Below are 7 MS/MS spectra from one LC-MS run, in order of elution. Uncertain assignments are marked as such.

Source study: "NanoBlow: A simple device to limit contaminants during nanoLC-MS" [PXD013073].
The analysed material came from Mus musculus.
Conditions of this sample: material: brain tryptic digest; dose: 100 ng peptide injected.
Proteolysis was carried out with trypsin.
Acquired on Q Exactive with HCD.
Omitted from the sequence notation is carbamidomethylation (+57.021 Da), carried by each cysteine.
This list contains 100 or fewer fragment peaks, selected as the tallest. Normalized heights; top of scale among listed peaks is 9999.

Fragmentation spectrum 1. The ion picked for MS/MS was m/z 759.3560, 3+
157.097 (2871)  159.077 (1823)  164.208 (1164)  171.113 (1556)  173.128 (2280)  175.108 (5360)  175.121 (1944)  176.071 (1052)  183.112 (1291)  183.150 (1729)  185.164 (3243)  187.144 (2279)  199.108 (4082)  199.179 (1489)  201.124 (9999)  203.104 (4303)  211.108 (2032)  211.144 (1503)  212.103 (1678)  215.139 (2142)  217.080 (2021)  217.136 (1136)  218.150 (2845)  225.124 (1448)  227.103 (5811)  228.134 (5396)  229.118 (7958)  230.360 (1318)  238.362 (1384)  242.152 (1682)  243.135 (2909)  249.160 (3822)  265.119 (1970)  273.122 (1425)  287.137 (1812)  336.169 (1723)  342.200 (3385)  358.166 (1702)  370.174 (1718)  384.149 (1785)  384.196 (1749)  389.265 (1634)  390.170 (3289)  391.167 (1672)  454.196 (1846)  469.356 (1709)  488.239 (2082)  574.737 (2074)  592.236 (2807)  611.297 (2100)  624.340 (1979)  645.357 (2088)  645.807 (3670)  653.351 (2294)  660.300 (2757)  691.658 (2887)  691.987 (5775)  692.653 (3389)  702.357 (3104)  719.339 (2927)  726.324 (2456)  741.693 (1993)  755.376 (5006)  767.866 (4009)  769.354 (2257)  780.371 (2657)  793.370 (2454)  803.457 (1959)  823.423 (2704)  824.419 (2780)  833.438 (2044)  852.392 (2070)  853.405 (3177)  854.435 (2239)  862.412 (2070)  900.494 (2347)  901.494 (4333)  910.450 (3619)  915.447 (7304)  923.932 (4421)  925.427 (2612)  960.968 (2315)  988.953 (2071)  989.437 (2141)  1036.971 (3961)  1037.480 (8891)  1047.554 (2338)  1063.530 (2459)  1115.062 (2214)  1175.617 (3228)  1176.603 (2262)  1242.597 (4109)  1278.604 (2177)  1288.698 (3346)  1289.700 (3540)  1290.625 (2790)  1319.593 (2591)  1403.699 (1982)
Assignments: a2+ 175.11; y3++ 183.11; y2-NH3+ 201.12; b2+ 203.10; y2+ 218.15; y4-NH3++ 225.12; b8++ 488.24; y6+ 624.34; y18+++ 691.66; y18+++ isotope 691.99; y13++ 719.34; y7+ 755.38; y8+ 854.44; y16++ 923.93; y18++ 1036.97; y18++ isotope 1037.48
Best candidate: TTPEYVFHCQSAVMSATFAK with an M+1 precursor (confidence 60%) / TTPEYVFHCQ(+0.98)SAVMSATFAK (confidence 15%)

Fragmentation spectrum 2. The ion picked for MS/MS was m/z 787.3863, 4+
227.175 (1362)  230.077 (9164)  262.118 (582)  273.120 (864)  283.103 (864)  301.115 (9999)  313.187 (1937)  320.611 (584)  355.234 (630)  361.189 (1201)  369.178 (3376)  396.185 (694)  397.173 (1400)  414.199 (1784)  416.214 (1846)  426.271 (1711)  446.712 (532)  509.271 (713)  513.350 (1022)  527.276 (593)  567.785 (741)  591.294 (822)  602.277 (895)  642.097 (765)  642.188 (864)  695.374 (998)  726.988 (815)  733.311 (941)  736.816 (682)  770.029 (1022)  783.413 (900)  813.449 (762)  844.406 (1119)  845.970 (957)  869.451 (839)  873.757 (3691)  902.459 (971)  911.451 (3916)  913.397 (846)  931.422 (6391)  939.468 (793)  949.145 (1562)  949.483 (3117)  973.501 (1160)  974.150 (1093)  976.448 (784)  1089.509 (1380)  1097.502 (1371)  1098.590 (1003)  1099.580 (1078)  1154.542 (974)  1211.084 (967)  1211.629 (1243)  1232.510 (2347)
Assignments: int LL 227.18; b2+ 230.08; a3+ 273.12; b3-H2O+ 283.10; b3+ 301.12; int LAQ 313.19; int QLI 355.23; b4-H2O+ 396.19; b4-NH3+ 397.17; b4+ 414.20; y4+ 416.21; int LLAQ 426.27; b5-H2O+ 509.27; b5+ 527.28; y6+ 602.28; y7+ 733.31; y24+++ 873.76; y25+++ 911.45; y9+ 931.42; y26+++ 949.15; y26+++ isotope 949.48; y20++ 1097.50; y12+ 1232.51
Best candidate: DNALLAQLIQDKLDAYKADDPTMGEGPDK with an M+1 precursor (confidence 40%) / DNALLAQ(+0.98)LIQDKLDAYKADDPTMGEGPDK (confidence 20%) / DNALLAQLIQ(+0.98)DKLDAYKADDPTMGEGPDK (confidence 15%)

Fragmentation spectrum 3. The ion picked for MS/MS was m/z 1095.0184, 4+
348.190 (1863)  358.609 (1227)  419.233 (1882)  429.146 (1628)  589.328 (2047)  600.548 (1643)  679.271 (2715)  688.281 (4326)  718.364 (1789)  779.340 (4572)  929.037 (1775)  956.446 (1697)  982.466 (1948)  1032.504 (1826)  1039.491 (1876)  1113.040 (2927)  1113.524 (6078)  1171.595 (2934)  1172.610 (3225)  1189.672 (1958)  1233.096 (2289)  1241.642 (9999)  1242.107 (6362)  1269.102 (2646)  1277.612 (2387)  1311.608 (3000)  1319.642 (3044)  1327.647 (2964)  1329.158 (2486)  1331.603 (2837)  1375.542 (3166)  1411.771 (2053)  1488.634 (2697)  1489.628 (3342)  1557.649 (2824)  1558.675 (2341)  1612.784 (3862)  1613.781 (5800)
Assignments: b3+ 348.19; b4+ 419.23; y6+ 589.33; b12-H2O++ 679.27; b12++ 688.28; y7+ 718.36; b14-H2O++ 779.34; y18++ 982.47; y20++ 1113.52; y11+ 1171.60; y23-H2O++ 1233.10; y23++ 1242.11; y24-NH3++ 1269.10; y24++ 1277.61; y25-NH3++ 1319.64; b12+ 1375.54; b13+ 1488.63; b13+ isotope 1489.63; b14-H2O+ 1557.65; b14-NH3+ 1558.68; y15+ 1612.78; y15+ isotope 1613.78
Best candidate: ALYACQAEHDSELSFTAGTVFDN(+0.98)VHPSQEPGWLEGTLNGK (confidence 50%) / ALYACQAEHDSELSFTAGTVFDNVHPSQEPGWLEGTLNGK with an M+1 precursor (confidence 25%) / ALYACQAEHDSELSFTAGTVFDNVHPSQ(+0.98)EPGWLEGTLNGK (confidence 10%)
Species: Mus musculus

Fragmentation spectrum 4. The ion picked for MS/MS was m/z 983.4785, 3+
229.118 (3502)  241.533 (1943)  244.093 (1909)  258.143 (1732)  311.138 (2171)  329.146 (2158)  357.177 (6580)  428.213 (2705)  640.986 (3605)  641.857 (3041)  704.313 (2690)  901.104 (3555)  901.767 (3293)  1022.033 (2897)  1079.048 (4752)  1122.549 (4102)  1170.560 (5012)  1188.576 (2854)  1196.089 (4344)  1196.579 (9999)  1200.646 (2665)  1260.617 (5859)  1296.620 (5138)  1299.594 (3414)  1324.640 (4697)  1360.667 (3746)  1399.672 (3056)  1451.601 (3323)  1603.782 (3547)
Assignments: b2+ 229.12; int AN(+0.98)G 244.09; int EQA-H2O 311.14; int EQA 329.15; b3+ 357.18; b4+ 428.21; b6+ 704.31; y19++ 1022.03; y22++ 1196.58; y24++ 1296.62; y12+ 1324.64; y25++ 1360.67; b13-NH3+ 1399.67; y15+ 1603.78
Best candidate: VEQAEFSDLNLVAHAN(+0.98)GGFSVDMEVLR (confidence 45%) / VEQAEFSDLNLVAHANGGFSVDMEVLR with an M+1 precursor (confidence 20%)

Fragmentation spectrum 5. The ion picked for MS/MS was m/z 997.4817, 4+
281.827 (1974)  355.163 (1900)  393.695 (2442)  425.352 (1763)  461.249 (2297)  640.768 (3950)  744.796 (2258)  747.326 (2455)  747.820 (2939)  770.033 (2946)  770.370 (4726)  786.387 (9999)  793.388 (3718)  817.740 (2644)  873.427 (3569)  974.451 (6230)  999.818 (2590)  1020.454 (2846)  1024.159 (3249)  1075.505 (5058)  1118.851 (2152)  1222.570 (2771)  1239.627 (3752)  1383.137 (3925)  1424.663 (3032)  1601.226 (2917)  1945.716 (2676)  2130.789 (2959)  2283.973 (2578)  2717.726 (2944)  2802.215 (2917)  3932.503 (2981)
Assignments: int PEQ 355.16; y6++ 393.70; y6+ 786.39; b21+++ 793.39; y8+ 974.45; y9+ 1075.51; y10+ 1222.57
Best candidate: ERPEISLPSDFEHTIHVGFDAVTGEFTGMPEQWAR with an M+1 precursor (confidence 30%) / ER(+0.98)PEISLPSDFEHTIHVGFDAVTGEFTGMPEQWAR (confidence 5%)

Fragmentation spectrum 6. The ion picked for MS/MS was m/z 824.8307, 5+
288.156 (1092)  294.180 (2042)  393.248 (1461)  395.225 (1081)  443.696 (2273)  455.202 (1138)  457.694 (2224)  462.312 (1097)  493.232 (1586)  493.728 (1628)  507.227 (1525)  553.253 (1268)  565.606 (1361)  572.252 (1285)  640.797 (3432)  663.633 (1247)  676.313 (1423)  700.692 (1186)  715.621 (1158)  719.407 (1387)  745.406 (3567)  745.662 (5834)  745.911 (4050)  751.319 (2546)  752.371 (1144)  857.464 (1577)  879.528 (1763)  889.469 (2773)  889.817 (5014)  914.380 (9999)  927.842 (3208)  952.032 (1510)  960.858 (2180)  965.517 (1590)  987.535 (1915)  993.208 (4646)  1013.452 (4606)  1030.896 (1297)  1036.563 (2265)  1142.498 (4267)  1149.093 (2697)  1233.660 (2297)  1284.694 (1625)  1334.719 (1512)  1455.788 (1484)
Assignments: y2+ 294.18; y3+ 393.25; b8++ 457.69; b9++ 507.23; b7+ 751.32; y7+ 879.53; b8+ 914.38; y26+++ 960.86; y27+++ 993.21; b9+ 1013.45; b10+ 1142.50; y22++ 1233.66; y12+ 1455.79
Best candidate: VMDHPGNYVEPTIVTGLAHDAPIVHQETFAPILYVFK with an M+1 precursor (confidence 75%) / VMDHPGNYVEPTIVTGLAHDAPIVHQ(+0.98)ETFAPILYVFK (confidence 5%)

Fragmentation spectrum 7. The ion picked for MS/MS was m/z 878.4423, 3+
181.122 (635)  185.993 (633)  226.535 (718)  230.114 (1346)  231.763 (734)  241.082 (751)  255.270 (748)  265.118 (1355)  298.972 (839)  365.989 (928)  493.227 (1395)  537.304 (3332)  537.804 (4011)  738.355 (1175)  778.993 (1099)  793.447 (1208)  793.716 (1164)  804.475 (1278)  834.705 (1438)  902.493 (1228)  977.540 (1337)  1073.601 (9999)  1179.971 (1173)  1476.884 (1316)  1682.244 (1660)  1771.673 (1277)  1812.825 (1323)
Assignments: no assignments
Best candidate: none found